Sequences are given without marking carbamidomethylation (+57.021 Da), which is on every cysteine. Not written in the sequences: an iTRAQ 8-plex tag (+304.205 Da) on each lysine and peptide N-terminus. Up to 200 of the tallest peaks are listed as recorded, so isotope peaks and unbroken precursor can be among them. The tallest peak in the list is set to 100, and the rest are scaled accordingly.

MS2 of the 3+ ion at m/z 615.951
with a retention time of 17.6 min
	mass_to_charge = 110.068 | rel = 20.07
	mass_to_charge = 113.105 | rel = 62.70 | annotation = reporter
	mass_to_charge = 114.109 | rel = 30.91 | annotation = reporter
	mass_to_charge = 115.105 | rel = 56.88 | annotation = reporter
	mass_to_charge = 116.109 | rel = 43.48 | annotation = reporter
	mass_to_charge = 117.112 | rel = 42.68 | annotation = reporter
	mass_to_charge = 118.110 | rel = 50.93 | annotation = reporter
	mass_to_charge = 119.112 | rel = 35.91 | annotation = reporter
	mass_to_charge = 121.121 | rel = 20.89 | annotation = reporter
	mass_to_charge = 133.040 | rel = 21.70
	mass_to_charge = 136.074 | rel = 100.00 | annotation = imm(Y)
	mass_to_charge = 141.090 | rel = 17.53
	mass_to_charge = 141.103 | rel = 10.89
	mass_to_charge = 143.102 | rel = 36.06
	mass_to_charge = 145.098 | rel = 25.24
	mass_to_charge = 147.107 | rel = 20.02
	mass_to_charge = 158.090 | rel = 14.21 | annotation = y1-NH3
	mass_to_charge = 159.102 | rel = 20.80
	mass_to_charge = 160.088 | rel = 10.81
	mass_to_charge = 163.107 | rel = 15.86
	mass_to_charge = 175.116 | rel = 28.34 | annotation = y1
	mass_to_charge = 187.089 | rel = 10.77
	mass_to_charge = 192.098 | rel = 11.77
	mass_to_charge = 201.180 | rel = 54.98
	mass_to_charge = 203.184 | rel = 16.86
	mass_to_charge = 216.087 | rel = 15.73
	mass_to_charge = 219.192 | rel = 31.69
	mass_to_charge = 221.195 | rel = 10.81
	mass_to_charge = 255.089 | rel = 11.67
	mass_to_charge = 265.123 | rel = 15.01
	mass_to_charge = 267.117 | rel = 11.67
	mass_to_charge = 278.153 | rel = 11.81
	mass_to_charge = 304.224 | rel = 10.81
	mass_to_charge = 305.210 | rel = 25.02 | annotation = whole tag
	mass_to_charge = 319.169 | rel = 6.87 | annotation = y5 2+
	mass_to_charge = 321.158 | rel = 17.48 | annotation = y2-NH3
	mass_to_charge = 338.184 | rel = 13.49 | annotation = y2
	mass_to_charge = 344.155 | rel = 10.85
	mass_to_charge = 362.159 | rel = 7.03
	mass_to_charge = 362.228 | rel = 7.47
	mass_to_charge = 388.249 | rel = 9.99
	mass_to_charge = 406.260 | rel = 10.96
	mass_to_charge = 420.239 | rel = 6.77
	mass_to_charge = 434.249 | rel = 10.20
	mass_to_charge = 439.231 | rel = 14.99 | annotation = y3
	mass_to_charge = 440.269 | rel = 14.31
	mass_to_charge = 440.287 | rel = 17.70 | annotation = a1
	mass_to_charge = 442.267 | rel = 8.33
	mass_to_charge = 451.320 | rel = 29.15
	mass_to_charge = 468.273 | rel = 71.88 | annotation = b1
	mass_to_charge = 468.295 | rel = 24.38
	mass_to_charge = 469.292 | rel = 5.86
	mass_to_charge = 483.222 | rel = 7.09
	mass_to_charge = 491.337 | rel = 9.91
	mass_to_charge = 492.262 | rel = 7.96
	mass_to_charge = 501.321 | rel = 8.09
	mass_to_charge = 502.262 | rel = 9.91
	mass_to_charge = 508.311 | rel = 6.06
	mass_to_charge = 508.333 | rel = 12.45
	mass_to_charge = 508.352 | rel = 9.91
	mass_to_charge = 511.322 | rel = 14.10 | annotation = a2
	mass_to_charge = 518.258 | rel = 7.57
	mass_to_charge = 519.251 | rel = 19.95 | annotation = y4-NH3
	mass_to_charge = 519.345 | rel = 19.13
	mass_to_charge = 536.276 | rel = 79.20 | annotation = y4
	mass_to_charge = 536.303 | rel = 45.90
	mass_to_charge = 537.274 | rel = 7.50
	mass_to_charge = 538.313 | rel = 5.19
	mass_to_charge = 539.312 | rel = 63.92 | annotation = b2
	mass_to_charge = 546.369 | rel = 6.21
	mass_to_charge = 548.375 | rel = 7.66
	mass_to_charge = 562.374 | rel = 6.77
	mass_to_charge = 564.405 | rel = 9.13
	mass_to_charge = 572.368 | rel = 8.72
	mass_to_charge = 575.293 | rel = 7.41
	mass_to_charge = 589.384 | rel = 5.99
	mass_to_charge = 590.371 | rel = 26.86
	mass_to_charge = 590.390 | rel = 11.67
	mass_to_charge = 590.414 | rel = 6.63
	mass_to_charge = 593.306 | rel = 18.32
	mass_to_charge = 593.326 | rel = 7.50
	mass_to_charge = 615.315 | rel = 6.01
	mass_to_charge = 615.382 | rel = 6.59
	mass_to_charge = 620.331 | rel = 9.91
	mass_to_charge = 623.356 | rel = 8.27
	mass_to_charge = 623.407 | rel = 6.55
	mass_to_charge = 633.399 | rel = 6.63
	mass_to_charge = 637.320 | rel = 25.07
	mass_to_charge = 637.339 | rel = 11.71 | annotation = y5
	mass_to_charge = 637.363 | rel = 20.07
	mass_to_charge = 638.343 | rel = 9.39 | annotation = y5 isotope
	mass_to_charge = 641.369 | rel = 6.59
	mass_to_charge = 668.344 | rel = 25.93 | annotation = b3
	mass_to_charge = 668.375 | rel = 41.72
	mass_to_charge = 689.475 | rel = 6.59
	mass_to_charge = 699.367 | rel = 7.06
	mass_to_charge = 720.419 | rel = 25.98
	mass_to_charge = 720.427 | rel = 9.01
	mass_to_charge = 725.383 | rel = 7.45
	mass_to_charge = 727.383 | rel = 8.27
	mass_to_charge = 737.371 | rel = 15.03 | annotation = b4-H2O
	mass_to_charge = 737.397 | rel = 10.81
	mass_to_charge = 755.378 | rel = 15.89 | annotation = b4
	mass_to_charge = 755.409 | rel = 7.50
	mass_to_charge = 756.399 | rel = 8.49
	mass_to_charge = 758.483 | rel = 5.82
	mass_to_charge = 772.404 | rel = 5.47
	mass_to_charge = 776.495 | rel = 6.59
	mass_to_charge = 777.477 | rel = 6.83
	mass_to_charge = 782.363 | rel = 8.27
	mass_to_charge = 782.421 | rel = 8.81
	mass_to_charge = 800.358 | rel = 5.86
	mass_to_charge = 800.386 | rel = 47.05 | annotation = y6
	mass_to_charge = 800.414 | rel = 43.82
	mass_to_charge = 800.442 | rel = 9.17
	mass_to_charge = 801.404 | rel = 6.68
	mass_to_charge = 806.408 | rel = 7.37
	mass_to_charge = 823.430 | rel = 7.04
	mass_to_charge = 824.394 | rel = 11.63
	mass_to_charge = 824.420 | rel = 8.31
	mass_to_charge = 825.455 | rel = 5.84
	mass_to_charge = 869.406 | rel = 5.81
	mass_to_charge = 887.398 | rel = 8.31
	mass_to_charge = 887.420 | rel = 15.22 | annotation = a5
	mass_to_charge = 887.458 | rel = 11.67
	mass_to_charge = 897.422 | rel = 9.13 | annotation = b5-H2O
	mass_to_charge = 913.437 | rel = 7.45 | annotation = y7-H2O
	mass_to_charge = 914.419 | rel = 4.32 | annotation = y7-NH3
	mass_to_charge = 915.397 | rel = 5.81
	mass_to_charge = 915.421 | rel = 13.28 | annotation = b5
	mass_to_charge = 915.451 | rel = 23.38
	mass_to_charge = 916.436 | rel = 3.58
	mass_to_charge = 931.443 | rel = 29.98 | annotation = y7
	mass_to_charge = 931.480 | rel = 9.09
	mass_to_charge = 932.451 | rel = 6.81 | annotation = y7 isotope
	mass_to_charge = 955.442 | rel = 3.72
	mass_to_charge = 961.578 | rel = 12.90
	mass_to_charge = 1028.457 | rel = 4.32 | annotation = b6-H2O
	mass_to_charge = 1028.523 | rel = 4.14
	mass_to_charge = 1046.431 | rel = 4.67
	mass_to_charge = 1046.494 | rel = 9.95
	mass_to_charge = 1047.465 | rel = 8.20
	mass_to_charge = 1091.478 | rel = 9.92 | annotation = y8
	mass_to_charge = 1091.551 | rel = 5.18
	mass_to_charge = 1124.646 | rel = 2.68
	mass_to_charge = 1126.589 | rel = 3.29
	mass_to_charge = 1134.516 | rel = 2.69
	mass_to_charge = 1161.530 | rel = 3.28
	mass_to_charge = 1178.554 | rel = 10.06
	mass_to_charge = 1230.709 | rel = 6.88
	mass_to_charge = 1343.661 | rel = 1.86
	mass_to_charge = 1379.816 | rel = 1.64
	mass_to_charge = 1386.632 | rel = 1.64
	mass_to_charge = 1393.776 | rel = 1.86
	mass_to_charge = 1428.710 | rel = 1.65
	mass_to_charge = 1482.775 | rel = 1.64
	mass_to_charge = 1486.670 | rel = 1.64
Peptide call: YAESCMYTPTYR (firm, 99%)
Mods: only the fixed ones
Formula: C74[13C]7H120N19[15N]O25S2
Theoretical neutral mass: 1844.8380 Da
Explained intensity: 44%
Cleavages seen: 11 of 11
Order not fixed by the main ion series: none

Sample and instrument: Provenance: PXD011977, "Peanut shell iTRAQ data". This sample is of Arachis hypogaea origin. Sample conditions: run type: fraction series; material: shell; extract: high-pH reversed-phase peptide fraction; itraq channels: mixed treatment conditions. Proteolysis: trypsin. What were the spectra measured on? TripleTOF 5600.